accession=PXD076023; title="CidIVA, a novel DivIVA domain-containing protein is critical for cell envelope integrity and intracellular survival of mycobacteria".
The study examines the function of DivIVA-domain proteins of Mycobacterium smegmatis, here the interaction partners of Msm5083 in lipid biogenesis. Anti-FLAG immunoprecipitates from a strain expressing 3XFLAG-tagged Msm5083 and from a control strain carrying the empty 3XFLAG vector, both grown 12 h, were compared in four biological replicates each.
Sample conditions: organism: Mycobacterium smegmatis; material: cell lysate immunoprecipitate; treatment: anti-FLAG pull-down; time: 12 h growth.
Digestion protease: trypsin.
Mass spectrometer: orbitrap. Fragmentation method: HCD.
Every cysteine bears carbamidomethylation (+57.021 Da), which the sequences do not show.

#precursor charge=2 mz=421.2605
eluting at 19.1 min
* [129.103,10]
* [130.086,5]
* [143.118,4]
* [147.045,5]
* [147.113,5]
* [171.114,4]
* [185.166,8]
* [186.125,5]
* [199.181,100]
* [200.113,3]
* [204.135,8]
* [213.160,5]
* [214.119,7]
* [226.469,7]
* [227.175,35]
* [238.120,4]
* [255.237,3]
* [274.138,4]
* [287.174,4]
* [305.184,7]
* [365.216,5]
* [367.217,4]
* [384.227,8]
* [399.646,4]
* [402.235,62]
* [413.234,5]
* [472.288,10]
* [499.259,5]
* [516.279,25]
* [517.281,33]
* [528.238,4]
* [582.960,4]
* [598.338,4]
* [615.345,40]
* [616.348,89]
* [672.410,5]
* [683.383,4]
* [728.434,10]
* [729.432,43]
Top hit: LLVNPTGK (confidence 99%)
Theoretical neutral mass: 840.5069 Da | Bonds covered: 7 of 7
Identified fragments:
| m/z | ion |
|---|---|
| 129.103 | y1-H2O+ |
| 130.086 | y1-NH3+ |
| 147.113 | y1+ |
| 185.166 | int(LV-CO) |
| 186.125 | y2-H2O+ |
| 199.181 | a2+ |
| 204.135 | y2+ |
| 213.160 | int(LV) |
| 214.119 | int(VN) |
| 227.175 | b2+ |
| 287.174 | y3-H2O+ |
| 305.184 | y3+ |
| 384.227 | y4-H2O+ |
| 402.235 | y4+ |
| 499.259 | y5-NH3+ |
| 516.279 | y5+ |
| 615.345 | y6+ |
| 728.434 | y7+ |